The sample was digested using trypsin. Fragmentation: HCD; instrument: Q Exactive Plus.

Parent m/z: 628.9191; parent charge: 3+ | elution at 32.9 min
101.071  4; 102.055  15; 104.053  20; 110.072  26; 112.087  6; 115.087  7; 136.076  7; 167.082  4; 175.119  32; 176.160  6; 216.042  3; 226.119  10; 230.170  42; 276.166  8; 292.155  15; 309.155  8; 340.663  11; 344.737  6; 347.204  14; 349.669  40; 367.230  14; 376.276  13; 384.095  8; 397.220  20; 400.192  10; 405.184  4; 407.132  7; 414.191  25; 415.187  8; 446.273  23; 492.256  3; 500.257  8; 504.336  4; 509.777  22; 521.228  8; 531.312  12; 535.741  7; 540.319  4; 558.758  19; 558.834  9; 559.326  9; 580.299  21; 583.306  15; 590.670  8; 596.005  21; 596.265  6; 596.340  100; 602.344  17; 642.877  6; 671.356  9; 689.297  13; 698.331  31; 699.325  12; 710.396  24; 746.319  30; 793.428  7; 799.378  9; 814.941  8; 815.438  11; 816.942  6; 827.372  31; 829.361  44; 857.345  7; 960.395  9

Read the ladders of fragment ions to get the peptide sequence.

Taking the precursor at m/z 628.9191 with its charge of 3+, we get a neutral mass of 1883.735 Da.

y ladder as read from the C-terminus, with water plus a proton (19.018) as the base:
y1 175.119: +156.101 = R
y2 276.166: +101.047 = T
y3 347.204: +71.038 = A
y4 446.273: +99.069 = V
y5 689.297: +243.024 = Y(+79.97)
y6 746.319: +57.022 = G
Taking the last y ion from MH+ leaves 1138.42 = a gap that this step does not resolve

b ladder (N-terminus first), start = proton (1.007):
b1 367.230: +366.223 = H with the terminal +229.16
b3 583.306: +216.076 = a gap that fits D + T, or E + S (order open)
b4 698.331: +115.025 = D
b5 827.372: +129.041 = E

b 827.372 plus y 746.319 differs from the neutral mass plus two protons by 312.06 = a gap that this step does not resolve

The steps fix (+229.16)-H(216.076 Da)DE(312.06 Da)GY(+79.97)VATR, where a mass stands for residues that they leave open.

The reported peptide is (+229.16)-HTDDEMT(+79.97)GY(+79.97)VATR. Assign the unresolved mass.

216.076 Da is TD, whose residues add up to 216.075.
312.06 Da is MT(+79.97), whose residues add up to 312.054.
Peptide mass: 1883.737 Da (calculated).

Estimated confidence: 99%
Peak annotations: 175.119 -> y1 +R | 276.166 -> y2 +T | 347.204 -> y3 +A | 446.273 -> y4 +V | 689.297 -> y5 +Y(+79.97) | 746.319 -> y6 +G | 367.230 -> b1 +(+229.16)-H | 583.306 -> b3 +TD | 292.155 -> b3^2+ | 698.331 -> b4 +D | 349.669 -> b4^2+ | 827.372 -> b5 +E | 414.191 -> b5^2+ | 829.361 -> y7-H3PO4 | 415.187 -> y7-H3PO4^2+ | 960.395 -> y8-H3PO4 | 340.663 -> b4-H2O^2+ | 405.184 -> b5-H2O^2+ | 521.228 -> b7-H3PO4^2+ | 799.378 -> a5 | 596.265 -> precursor-H3PO4^3+ | 102.055 -> imm. E | 104.053 -> imm. M | 110.072 -> imm. H | 112.087 -> imm. R-NH3 | 136.076 -> imm. Y | 216.042 -> imm. Y(ph) | 230.170 -> tag ion